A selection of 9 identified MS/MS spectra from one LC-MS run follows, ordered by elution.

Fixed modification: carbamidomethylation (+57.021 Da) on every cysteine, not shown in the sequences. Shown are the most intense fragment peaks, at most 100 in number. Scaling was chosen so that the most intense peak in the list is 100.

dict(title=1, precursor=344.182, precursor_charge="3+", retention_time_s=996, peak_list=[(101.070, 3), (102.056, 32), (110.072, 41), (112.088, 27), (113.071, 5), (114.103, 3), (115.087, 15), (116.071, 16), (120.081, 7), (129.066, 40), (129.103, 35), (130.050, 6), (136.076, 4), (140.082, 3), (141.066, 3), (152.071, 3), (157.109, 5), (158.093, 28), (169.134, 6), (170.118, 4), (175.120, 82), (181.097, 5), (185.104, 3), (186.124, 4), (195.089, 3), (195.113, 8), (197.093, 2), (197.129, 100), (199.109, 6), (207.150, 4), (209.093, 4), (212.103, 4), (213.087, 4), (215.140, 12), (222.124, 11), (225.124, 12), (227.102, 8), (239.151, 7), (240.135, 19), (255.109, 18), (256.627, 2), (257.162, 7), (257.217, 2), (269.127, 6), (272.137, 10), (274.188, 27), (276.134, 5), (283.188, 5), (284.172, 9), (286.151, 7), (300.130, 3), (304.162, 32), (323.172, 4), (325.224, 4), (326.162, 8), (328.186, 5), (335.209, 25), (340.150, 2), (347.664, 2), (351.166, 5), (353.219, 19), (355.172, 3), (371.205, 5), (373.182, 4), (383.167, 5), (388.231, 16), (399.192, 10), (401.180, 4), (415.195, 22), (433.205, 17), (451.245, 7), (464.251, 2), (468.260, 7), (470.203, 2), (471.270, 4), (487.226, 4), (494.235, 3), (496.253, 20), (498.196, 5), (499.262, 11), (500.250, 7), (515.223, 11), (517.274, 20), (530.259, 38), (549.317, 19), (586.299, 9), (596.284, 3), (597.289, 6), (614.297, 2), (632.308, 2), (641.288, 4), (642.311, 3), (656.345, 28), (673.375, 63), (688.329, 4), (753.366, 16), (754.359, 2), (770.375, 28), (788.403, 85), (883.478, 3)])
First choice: EIDRENVR (prob. 0.99)
Fragment ions: 102.06 a1; 112.09 immonium R-NH3; 157.11 y1-H2O; 158.09 y1-NH3; 175.12 y1; 215.14 a2; 225.12 b2-H2O; 257.16 y2-NH3; 274.19 y2; 328.19 y5-H2O++; 340.15 b3-H2O; 371.21 y3-NH3; 383.17 int. DRE-H2O; 388.23 y3; 401.18 int. DRE; 451.25 y7++; 496.25 b4-H2O; 499.26 y4-H2O; 500.25 y4-NH3; 515.22 int. DREN; 517.27 y4; 656.35 y5-NH3; 673.38 y5; 788.40 y6; 883.48 y7-H2O

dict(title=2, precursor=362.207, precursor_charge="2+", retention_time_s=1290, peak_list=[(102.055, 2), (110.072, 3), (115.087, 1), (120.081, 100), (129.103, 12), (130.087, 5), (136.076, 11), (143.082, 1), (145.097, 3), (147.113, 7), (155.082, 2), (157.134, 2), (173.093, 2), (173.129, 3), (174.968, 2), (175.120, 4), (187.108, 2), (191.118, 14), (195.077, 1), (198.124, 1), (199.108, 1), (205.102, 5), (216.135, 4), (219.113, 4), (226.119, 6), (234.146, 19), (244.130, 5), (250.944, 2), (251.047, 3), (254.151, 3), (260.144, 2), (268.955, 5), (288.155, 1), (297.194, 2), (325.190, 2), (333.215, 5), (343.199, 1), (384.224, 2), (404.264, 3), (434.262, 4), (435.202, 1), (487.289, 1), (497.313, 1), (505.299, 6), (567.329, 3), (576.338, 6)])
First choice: FAATVSK (prob. 0.99)
Fragment ions: 115.09 int. AA-CO; 120.08 immonium F; 129.10 y1-H2O; 130.09 y1-NH3; 143.08 int. AA; 145.10 int. AT-CO; 147.11 y1; 155.08 int. AT-H2O; 173.09 int. AT; 187.11 int. VS; 191.12 a2; 216.14 y2-H2O; 219.11 b2; 226.12 int. AAT-H2O; 234.15 y2; 244.13 int. AAT; 288.16 int. TVS; 333.22 y3; 343.20 int. AATV; 434.26 y4; 487.29 y5-H2O; 505.30 y5; 576.34 y6

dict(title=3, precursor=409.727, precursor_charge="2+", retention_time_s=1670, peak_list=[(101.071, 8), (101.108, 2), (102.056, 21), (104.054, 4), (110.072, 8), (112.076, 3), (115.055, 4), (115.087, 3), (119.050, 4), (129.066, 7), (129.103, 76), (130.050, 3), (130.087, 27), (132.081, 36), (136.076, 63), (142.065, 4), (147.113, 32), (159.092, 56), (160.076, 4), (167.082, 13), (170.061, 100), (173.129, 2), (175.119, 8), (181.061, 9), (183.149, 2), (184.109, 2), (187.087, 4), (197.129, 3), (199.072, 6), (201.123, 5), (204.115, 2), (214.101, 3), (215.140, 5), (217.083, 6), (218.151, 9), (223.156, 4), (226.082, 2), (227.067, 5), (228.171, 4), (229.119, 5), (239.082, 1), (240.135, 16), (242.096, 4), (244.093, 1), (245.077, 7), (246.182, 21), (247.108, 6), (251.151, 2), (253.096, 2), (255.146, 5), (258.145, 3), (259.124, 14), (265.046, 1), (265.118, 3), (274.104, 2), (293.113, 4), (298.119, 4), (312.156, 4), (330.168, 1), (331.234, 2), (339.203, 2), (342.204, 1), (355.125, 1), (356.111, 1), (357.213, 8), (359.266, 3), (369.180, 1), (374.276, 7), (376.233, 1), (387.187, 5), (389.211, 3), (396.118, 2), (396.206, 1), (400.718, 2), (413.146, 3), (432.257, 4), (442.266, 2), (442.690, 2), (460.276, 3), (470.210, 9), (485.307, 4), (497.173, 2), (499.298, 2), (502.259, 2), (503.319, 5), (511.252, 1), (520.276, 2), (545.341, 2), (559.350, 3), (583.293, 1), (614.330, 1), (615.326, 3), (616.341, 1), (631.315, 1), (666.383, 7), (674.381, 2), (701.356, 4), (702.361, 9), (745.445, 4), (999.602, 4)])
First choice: QMVEIAK (prob. 0.90)
Fragment ions: 101.07 a1; 101.11 immonium K; 102.06 immonium E; 104.05 immonium M; 129.10 y1-H2O; 130.09 y1-NH3; 147.11 y1; 201.12 y2-NH3; 218.15 y2; 242.10 b2-H2O; 331.23 y3; 400.72 p-H2O++; 442.27 y4-H2O; 460.28 y4; 470.21 b4-H2O; 559.35 y5; 583.29 b5-H2O

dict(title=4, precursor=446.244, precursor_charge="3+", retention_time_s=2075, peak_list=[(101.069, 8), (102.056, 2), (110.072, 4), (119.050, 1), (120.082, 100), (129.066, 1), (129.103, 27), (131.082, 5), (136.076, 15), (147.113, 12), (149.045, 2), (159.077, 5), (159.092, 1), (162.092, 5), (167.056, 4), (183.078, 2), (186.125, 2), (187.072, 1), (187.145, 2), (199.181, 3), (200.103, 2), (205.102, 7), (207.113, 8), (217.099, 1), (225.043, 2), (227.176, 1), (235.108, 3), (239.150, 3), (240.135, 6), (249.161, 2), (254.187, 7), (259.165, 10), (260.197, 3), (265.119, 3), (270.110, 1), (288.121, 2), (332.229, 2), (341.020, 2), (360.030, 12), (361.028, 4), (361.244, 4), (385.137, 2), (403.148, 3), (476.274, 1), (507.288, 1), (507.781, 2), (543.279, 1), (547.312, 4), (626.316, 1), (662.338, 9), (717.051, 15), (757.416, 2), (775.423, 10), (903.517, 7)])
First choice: FSAQKIDADTLK (prob. 0.99)
Fragment ions: 120.08 immonium F; 129.10 y1-H2O; 131.08 int. SA-CO; 147.11 y1; 159.08 int. SA; 187.07 int. DA; 200.10 int. AQ; 207.11 a2; 217.10 b2-H2O; 235.11 b2; 260.20 y2; 270.11 int. ADT-H2O; 288.12 int. ADT; 361.24 y3; 403.15 int. DADT; 476.27 y4; 507.29 y9-H2O++; 507.78 y9-NH3++; 547.31 y5; 662.34 y6; 757.42 y7-H2O; 775.42 y7; 903.52 y8

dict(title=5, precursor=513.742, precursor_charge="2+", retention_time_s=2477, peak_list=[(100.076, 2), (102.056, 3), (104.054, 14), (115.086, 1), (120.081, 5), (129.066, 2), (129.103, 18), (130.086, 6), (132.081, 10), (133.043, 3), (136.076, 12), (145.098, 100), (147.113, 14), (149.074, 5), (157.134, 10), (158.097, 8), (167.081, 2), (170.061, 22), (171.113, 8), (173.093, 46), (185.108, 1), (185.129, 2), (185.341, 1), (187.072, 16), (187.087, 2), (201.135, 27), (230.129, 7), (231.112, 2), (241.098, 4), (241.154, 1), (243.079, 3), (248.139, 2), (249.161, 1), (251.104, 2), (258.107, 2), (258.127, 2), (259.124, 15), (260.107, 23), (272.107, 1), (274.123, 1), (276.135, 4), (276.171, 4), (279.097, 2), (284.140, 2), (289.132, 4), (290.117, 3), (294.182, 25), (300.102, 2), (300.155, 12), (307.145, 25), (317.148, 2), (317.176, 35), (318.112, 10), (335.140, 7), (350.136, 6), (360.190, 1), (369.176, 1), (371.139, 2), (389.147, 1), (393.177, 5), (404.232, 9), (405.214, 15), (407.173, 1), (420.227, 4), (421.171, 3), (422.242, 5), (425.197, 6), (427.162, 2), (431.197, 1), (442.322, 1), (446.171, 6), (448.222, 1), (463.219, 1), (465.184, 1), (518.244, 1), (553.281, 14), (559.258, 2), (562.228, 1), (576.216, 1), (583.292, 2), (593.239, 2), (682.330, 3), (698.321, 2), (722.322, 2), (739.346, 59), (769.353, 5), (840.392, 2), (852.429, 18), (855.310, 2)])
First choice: WAADYICK (prob. 0.90)
Fragment ions: 129.10 y1-H2O; 130.09 y1-NH3; 133.04 immonium C(cam); 136.08 immonium Y; 147.11 y1; 230.13 a2; 258.13 b2; 289.13 y2-H2O; 290.12 y2-NH3; 307.15 y2; 420.23 y3; 583.29 y4; 698.32 y5; 769.35 y6; 840.39 y7
Probably mixed in: TAIGEMQFK (2+, m/z 512.76): 173.09 b2; 294.18 y2; 422.24 y3; 553.28 y4; 739.35 y6; 852.43 y7

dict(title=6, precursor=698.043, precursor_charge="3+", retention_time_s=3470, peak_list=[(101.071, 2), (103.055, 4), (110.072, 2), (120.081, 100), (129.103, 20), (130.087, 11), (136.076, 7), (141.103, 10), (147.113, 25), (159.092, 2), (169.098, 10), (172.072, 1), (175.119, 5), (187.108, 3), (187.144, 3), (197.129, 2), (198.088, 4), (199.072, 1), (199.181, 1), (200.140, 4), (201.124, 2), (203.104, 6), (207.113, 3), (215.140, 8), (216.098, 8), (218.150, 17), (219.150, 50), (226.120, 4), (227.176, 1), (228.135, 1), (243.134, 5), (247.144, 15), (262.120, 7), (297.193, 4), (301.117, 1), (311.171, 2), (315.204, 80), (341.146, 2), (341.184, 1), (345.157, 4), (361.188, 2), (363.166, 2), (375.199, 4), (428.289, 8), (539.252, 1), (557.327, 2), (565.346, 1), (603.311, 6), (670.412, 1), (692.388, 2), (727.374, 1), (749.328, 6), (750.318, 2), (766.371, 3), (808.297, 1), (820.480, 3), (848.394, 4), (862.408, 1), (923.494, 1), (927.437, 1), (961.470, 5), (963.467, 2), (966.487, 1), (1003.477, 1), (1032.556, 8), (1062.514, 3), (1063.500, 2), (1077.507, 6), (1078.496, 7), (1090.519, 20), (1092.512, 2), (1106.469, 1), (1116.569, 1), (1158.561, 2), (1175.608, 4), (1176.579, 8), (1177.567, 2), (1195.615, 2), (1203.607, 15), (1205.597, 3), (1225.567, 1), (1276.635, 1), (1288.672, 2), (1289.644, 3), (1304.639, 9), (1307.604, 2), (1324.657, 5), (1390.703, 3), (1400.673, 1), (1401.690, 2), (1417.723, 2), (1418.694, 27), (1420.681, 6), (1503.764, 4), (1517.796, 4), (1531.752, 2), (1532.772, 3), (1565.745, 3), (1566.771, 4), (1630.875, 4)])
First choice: VFNTLSFERNDVIEIPAK (prob. 0.99)
Fragment ions: 120.08 immonium F; 129.10 y1-H2O; 130.09 y1-NH3; 141.10 int. PA-CO; 147.11 y1; 169.10 int. PA; 187.14 int. TL-CO; 197.13 int. TL-H2O; 198.09 int. NT-H2O; 200.14 y2-H2O; 201.12 y2-NH3; 215.14 int. TL; 216.10 int. NT; 218.15 y2; 219.15 a2; 243.13 int. IE; 247.14 b2; 262.12 int. FN; 297.19 y3-H2O; 315.20 y3; 345.16 int. FNT-H2O; 361.19 b3; 363.17 int. FNT; 428.29 y4; 557.33 y5; 670.41 y6; 923.49 y16++; 1517.80 y13; 1630.88 y14

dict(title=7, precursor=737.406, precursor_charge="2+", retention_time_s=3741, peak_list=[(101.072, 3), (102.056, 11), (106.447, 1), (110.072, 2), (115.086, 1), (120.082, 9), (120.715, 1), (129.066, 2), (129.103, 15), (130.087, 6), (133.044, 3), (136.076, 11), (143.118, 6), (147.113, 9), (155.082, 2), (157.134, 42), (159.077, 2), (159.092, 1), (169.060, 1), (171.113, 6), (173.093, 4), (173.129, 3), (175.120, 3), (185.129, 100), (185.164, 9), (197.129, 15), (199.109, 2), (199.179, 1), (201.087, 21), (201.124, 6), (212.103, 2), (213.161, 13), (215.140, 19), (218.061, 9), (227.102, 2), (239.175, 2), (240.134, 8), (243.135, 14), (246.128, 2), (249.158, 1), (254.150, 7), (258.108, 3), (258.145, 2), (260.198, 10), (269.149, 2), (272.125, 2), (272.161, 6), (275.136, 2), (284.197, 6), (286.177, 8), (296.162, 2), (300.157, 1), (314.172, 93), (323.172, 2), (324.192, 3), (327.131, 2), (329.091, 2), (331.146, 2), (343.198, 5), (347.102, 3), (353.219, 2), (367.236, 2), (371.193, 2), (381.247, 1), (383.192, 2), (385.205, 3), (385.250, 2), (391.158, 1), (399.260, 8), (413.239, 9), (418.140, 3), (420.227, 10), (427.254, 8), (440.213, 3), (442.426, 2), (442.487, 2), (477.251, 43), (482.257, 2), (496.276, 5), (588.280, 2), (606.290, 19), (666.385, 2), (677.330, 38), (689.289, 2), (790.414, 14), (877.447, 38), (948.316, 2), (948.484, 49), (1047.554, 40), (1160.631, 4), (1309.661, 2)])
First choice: LAEIVASIAEGCLK (prob. 0.99)
Fragment ions: 102.06 immonium E; 129.10 y1-H2O; 130.09 y1-NH3; 133.04 immonium C(cam); 143.12 int. VA-CO; 147.11 y1; 157.13 a2; 159.08 int. AS; 171.11 int. VA; 173.09 int. AE-CO; 173.13 int. SI-CO; 185.13 b2; 185.16 int. IV-CO; 201.09 int. AE; 201.12 int. SI; 213.16 int. IV; 215.14 int. EI-CO; 218.06 int. GC; 240.13 int. VAS-H2O; 243.14 int. EI; 254.15 int. ASI-H2O; 258.11 int. AEG; 258.15 int. VAS; 260.20 y2; 272.16 int. ASI; 284.20 int. IVA; 286.18 a3; 296.16 b3-H2O; 314.17 b3; 329.09 int. EGC-H2O; 331.15 int. GCL; 343.20 int. ASIA; 347.10 int. EGC; 371.19 int. IAEG; 399.26 a4; 413.24 int. AEIV; 418.14 int. AEGC; 420.23 y3; 427.25 b4; 477.25 y4; 588.28 y5-H2O; 606.29 y5; 666.39 b7-H2O; 677.33 y6; 790.41 y7; 877.45 y8; 948.48 y9; 1047.55 y10; 1160.63 y11

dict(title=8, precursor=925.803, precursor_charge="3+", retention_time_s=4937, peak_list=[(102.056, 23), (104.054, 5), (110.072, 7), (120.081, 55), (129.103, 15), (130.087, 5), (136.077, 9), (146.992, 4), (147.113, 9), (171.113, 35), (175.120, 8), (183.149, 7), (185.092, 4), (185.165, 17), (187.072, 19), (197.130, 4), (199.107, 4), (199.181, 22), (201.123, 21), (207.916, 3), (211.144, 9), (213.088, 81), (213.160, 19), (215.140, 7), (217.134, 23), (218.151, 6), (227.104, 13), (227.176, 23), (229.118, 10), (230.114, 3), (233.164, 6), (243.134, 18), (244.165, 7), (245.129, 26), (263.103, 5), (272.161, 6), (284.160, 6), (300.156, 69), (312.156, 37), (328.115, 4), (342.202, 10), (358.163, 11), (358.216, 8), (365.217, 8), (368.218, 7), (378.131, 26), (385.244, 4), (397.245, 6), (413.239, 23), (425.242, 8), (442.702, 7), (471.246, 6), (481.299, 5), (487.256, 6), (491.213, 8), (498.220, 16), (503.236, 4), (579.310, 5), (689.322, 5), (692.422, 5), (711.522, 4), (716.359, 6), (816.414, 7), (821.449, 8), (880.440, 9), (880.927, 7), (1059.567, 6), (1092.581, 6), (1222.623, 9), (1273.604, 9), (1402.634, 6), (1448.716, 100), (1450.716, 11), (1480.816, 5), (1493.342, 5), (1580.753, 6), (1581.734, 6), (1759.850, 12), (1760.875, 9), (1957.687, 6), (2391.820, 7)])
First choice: LGELLFDDIPFLETAQQEHDVFAK (prob. 0.90)
Fragment ions: 102.06 immonium E; 110.07 immonium H; 120.08 immonium F; 129.10 y1-H2O; 130.09 y1-NH3; 147.11 y1; 171.11 b2; 201.12 y2-NH3; 218.15 y2; 272.16 a3; 300.16 b3; 365.22 y3; 378.13 int. FDD; 385.24 a4; 413.24 b4; 487.26 int. PFLE; 491.21 int. LFDD; 579.31 y5; 716.36 y6; 880.44 y15++; 1273.60 y11; 1402.63 y12; 1759.85 y15

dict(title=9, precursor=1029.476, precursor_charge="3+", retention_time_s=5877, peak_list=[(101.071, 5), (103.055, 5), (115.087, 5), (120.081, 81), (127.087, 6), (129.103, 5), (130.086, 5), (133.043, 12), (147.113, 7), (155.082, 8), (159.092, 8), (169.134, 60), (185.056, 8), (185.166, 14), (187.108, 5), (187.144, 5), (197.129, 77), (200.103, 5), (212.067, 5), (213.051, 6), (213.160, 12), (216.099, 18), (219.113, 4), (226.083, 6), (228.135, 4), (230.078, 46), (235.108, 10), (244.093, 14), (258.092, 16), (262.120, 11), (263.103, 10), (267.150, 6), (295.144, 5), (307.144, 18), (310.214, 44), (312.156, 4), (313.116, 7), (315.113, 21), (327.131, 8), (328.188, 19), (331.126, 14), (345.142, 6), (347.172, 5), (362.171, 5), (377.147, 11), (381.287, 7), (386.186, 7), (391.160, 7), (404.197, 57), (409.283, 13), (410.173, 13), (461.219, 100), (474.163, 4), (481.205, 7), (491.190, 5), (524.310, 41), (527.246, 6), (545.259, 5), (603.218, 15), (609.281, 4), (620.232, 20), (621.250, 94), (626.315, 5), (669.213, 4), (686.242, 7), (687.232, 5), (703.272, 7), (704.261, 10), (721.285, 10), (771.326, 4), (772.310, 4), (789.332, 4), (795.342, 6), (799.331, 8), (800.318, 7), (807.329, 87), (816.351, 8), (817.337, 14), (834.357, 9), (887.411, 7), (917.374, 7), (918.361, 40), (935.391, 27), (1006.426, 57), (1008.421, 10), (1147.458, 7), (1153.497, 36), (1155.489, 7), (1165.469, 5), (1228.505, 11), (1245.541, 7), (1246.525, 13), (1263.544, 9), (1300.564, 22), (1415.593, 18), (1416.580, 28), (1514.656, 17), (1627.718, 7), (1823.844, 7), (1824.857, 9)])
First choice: DNFNETLNTDVPVLVDFFAQWCGPCK (prob. 0.99)
Fragment ions: 101.07 immonium Q; 120.08 immonium F; 127.09 int. GP-CO; 129.10 y1-H2O; 130.09 y1-NH3; 133.04 immonium C(cam); 147.11 y1; 155.08 int. GP; 159.09 immonium W; 169.13 int. VP-CO; 185.17 int. VL-CO; 197.13 int. VP; 200.10 int. AQ; 212.07 b2-H2O; 213.05 b2-NH3; 213.16 int. VL; 216.10 int. NT; 219.11 int. FA; 226.08 int. NE-H2O; 228.14 int. LN; 230.08 b2; 235.11 int. DF-CO; 244.09 int. NE; 258.09 int. PC; 262.12 int. NF; 263.10 int. DF; 267.15 int. FF-CO; 295.14 int. FF; 307.14 y2; 310.21 int. PVL; 312.16 int. DVP; 313.12 int. NTD-H2O; 315.11 int. CGP; 327.13 int. NET-H2O; 328.19 int. LVD; 331.13 int. NTD; 345.14 int. NET; 347.17 int. FAQ; 362.17 int. VDF; 377.15 b3; 386.19 y3-H2O; 391.16 int. FNE; 404.20 y3; 409.28 int. VPVL; 410.17 int. DFF; 461.22 y4; 474.16 b4-NH3; 491.19 b4; 524.31 int. PVLVD; 620.23 b5; 621.25 y5; 703.27 b6-H2O; 704.26 b6-NH3; 721.29 b6; 807.33 y6; 816.35 b7-H2O; 817.34 b7-NH3; 834.36 b7; 918.36 y7-NH3; 935.39 y7; 1006.43 y8; 1147.46 b10-NH3; 1153.50 y9; 1245.54 b11-H2O; 1246.53 b11-NH3; 1263.54 b11; 1300.56 y10; 1415.59 y11; 1514.66 y12

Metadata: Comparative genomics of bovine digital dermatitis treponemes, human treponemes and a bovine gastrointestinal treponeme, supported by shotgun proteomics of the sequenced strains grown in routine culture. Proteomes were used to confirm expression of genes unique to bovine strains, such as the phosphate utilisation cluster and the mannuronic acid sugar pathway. The sample: material: cell pellet. Protease used: trypsin. Data were collected on Q Exactive.